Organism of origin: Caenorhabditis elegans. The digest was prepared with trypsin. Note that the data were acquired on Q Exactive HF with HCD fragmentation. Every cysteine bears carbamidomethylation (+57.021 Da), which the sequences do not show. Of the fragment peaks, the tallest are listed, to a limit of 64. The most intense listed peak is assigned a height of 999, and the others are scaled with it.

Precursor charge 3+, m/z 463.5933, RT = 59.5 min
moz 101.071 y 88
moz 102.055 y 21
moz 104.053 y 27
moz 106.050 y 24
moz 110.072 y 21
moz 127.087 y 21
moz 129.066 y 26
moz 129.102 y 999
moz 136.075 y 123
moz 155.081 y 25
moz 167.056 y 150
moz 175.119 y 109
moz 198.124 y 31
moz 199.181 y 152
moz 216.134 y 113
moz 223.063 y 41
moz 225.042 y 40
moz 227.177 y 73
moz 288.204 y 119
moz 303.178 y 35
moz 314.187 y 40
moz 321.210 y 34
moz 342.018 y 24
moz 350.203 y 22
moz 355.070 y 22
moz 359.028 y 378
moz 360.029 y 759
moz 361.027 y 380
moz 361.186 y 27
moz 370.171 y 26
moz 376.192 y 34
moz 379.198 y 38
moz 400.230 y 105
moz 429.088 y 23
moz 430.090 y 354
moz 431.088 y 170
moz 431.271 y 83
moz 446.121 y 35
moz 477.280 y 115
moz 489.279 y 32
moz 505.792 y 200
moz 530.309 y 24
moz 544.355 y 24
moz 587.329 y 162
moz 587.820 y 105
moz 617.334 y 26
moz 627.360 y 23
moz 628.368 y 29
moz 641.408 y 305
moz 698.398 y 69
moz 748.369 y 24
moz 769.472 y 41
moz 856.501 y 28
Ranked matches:
  SKYGPSQPLKGAR - 0.99
Mods: none
Theoretical neutral mass: 1387.7572 Da
Precursor error: +0.6 ppm
Matched intensity: 27%
Bond coverage: 10 of 12
Organism: Caenorhabditis elegans
Measured neutral mass: 1387.758 Da
Order not fixed by the main ion series: S1-K2, G11-A12
Fragment annotation: y1 at 175.119; y3 at 303.178; y4 at 431.271; y5 at 544.355; y6 at 641.408; y6 2+ at 321.210; y7 at 769.472; y8 at 856.501; y9 2+ at 477.280; y10 2+ at 505.792; y11 2+ at 587.329; b2 at 216.134; b3 at 379.198; b7 at 748.369; b2-H2O at 198.124; b3-H2O at 361.186; internal GPSQ at 370.171; Q immonium at 101.071; Y immonium at 136.075